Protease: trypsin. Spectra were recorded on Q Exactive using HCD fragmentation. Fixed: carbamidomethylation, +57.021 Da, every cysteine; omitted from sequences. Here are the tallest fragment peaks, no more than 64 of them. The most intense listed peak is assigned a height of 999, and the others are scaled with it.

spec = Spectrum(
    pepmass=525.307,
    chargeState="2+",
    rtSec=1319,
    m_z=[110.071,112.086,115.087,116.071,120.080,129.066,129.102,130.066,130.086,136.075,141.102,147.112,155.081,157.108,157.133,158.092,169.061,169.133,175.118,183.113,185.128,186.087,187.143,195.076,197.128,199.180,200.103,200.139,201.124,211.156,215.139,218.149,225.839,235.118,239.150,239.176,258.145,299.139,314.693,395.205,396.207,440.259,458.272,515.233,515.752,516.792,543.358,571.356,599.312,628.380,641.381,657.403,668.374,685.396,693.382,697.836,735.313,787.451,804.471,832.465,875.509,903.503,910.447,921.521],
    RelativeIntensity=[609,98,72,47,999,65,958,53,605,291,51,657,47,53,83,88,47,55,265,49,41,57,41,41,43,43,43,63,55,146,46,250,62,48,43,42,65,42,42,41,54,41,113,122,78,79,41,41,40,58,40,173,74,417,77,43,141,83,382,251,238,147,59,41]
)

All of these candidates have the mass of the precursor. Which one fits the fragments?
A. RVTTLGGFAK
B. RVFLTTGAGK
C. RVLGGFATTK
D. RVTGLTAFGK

A, which is RVTTLGGFAK. Matching the b and y ions to the spectrum gives 10 for A, 2 for B, 2 for C and 5 for D.

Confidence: 99%
Interpreted peaks:
- 112.086: imm(R-NH3)
- 120.080: imm(F)
- 129.102: y1-H2O
- 130.086: y1-NH3
- 147.112: y1
- 187.143: int TL-CO
- 197.128: int TL-H2O
- 200.139: y2-H2O
- 201.124: y2-NH3
- 215.139: int TL
- 218.149: y2
- 239.150: b2-NH3
- 314.693: b6++
- 440.259: b4-H2O
- 458.272: b4
- 516.792: parent-NH3++
- 543.358: a5
- 571.356: b5
- 628.380: b6
- 657.403: a7
- 668.374: b7-NH3
- 685.396: b7
- 693.382: y7
- 804.471: a8
- 832.465: b8
- 875.509: a9
- 903.503: b9